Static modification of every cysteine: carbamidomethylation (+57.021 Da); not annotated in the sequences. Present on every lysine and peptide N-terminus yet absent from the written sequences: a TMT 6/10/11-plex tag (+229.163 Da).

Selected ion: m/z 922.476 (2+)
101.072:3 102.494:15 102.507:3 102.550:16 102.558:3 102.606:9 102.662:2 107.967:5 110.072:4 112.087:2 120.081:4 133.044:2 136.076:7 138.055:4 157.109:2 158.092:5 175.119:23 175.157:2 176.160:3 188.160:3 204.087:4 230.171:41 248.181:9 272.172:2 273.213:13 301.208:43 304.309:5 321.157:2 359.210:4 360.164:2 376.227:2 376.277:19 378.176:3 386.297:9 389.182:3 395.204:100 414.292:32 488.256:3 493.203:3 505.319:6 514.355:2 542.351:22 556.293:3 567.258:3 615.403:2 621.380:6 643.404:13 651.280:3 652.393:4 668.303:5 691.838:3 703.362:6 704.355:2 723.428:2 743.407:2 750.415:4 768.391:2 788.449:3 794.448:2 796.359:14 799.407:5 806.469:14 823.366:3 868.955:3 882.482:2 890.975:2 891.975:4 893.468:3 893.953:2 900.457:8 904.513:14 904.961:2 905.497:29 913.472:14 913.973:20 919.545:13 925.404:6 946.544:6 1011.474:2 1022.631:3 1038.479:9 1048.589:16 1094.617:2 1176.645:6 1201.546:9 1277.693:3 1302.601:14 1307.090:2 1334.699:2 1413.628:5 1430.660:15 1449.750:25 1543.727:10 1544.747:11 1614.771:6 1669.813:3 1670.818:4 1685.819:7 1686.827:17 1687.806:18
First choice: AIQTYLEQTGN(+0.98)GYR
ID confidence: 99%
Competing matches: none
Mods: deamidation on N11; Formula: C78[13C]4H127N20[15N]O27; Monoisotopic mass: 1842.9315 Da; Explained intensity: 63%; Backbone bonds with an ion: 12 of 13; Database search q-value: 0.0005; Protein match: Poly [ADP-ribose] polymerase (Parp3, A0A8I5ZLL0); Organism: Rattus norvegicus; Neutral mass: 1842.937 Da; Order taken from the database: G12-Y13
Fragment assignments: Imm-Q (101.072); Imm-R-NH3 (112.087); Imm-Y (136.076); y1-H2O (157.109); y1-NH3 (158.092); y1 (175.119); cleaved tag (230.171); a1 (273.213); b1 (301.208); y2-NH3 (321.157); y3-NH3 (378.176); a2 (386.297); y3 (395.204); b2 (414.292); y4-NH3 (493.203); a3 (514.355); b3 (542.351); y5 (567.258); a4 (615.403); b4 (643.404); y6-NH3 (651.280); y6 (668.303); b5-H2O (788.449); y7 (796.359); b5 (806.469); precursor-H2O²⁺ (913.472); precursor-NH3²⁺ (913.973); b6 (919.545); y8 (925.404); y9 (1038.479); b7 (1048.589); b8 (1176.645); y10 (1201.546); b9 (1277.693); y11 (1302.601); b10 (1334.699); y12-NH3 (1413.628); y12 (1430.660); b11 (1449.750); y13 (1543.727); b13 (1669.813); b13 iso1 (1670.818)

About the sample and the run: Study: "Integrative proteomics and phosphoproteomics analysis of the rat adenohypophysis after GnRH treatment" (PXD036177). Taxon: Rattus norvegicus. Recorded for this sample: material: adenohypophysis; multiplexed conditions: negative control and GnRH (gonadorelin) treated. Protease: trypsin. Tandem mass spectra were obtained on Q Exactive HF by means of HCD fragmentation.